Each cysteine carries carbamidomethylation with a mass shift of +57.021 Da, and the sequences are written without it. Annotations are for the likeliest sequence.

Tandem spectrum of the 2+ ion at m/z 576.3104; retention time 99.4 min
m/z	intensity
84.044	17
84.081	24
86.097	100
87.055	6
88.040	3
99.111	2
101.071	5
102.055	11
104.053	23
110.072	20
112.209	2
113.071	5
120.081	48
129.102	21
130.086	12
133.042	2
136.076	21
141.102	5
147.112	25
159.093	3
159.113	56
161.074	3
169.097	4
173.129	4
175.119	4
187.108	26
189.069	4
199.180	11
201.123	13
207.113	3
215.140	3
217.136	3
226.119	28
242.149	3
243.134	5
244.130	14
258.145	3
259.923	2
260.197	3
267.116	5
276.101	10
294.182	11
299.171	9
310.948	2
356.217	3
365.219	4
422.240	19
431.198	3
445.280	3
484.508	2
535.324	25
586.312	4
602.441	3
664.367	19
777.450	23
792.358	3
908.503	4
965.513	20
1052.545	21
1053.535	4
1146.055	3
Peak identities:
immonium L/I 86.097
a2 159.113
immonium F 120.081
b3-H2O 226.119
b2 187.108
y1 147.112
y5 535.324
immonium K-NH3 84.081
y7 777.450
immonium M 104.053
y10 1052.545
y1-H2O 129.102
y9 965.513
y6 664.367
y4 422.240
immonium E-H2O 84.044
b3 244.130
y1-NH3 130.086
y2 294.182
immonium E 102.055
int SGM 276.101
int LE 243.134
b2-H2O 169.097
int GM 189.069
y3 365.219
int LE-CO 215.140
int LEI 356.217
int GMLE 431.198
int IGA 242.149
int GM-CO 161.074
Best candidate: VSGMLEIGAFK
How sure: 99%
Chemical formula: C52H86N12O15S
Error: +0.5 ppm
Intensity explained: 78%
Bond coverage: 10 of 10
Observed mass: 1150.606 Da
Residues whose order the peaks leave open: none

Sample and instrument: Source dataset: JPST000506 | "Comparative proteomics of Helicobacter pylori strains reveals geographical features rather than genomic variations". Protein cleavage by trypsin.